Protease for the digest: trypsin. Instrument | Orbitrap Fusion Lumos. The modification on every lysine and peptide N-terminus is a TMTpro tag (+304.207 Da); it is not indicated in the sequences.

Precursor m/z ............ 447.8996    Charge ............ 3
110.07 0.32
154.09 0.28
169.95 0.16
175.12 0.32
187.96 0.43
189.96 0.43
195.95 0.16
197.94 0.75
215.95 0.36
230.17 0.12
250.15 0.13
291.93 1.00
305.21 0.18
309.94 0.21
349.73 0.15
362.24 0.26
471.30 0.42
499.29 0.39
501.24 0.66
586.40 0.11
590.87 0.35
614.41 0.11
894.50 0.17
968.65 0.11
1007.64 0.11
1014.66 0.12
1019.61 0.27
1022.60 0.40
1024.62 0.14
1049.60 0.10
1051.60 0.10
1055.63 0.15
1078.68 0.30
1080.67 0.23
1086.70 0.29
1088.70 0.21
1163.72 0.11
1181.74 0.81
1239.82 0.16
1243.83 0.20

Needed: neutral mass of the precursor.
1340.677 Da, obtained as 3 × (m/z − 1.00728).

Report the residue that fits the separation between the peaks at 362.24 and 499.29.
It works out to 137.05, which fits histidine (H) (residue mass 137.06).

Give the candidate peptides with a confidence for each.
GHVQDPNDR, high, 95%

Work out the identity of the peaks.
110.07  immonium H
175.12  y1
250.15  b2 2+
305.21  cleaved tag
362.24  b1
471.30  a2
499.29  b2
501.24  y4

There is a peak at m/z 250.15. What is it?
You are looking at b2 2+ at m/z 250.15, which corresponds to the first 2 residues (GH), charge 2+.

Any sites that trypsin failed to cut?
No, none.

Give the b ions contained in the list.
b1 and b2.

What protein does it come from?
N-alpha-acetyltransferase 25, NatB auxiliary subunit (Naa25, Q8BWZ3), residues 5 to 13.